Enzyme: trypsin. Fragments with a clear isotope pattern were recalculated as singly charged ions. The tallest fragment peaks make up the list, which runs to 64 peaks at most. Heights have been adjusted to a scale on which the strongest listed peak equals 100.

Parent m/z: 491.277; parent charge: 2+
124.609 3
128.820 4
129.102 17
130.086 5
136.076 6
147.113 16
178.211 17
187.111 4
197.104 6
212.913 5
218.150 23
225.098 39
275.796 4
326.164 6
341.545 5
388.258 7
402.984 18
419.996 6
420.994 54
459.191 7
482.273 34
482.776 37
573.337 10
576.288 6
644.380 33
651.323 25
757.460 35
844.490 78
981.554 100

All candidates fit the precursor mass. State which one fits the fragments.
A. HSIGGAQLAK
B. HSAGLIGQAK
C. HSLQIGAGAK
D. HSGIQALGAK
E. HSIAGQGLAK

E: HSIAGQGLAK.

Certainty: confident, 99%
Labelled peaks:
| m/z | ion |
|---|---|
| 129.102 | y1-18 |
| 130.086 | y1-17 |
| 147.113 | y1 |
| 197.104 | a2 |
| 218.150 | y2 |
| 225.098 | b2 |
| 326.164 | b7^2+ |
| 388.258 | y4 |
| 482.273 | precursor-18^2+ |
| 482.776 | precursor-18^2+ isotope |
| 573.337 | y6 |
| 576.288 | b6-18 |
| 644.380 | y7 |
| 651.323 | b7 |
| 757.460 | y8 |
| 844.490 | y9 |
| 981.554 | precursor |